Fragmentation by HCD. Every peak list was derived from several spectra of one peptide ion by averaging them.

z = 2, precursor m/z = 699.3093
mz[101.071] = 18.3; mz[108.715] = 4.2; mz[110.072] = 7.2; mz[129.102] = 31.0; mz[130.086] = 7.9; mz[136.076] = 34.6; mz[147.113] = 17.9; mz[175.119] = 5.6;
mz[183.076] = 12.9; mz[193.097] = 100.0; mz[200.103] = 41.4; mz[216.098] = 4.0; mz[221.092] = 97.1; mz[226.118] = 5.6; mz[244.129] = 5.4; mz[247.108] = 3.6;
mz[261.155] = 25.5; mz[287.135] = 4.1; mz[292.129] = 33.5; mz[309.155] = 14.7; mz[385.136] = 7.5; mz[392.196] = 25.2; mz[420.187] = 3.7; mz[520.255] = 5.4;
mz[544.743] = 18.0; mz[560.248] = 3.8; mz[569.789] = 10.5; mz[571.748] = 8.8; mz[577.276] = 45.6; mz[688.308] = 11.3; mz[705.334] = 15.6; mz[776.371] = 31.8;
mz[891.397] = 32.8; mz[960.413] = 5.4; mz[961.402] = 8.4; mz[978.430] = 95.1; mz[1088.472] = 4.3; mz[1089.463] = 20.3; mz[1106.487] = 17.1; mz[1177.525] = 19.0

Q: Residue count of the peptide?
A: Length: 13 residues.

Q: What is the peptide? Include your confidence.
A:
1. GYAQSDAQGQMNK (99%)

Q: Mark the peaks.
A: 147.11 is y1; 261.16 is y2; 392.20 is y3; 520.26 is y4; 577.28 is y5; 705.33 is y6; 776.37 is y7; 891.40 is y8; 978.43 is y9; 1106.49 is y10; 1177.53 is y11; 221.09 is b2; 292.13 is b3; 420.19 is b4; 129.10 is y1-H2O; 130.09 is y1-NH3; 244.13 is y2-NH3; 560.25 is y5-NH3; 688.31 is y6-NH3; 960.41 is y9-H2O; 961.40 is y9-NH3; 1088.47 is y10-H2O; 1089.46 is y10-NH3; 544.74 is y10-H2O²⁺; 193.10 is a2; 200.10 is internal-AQ; 216.10 is internal-QS; 287.14 is internal-AQS; 101.07 is Imm-Q; 136.08 is Imm-Y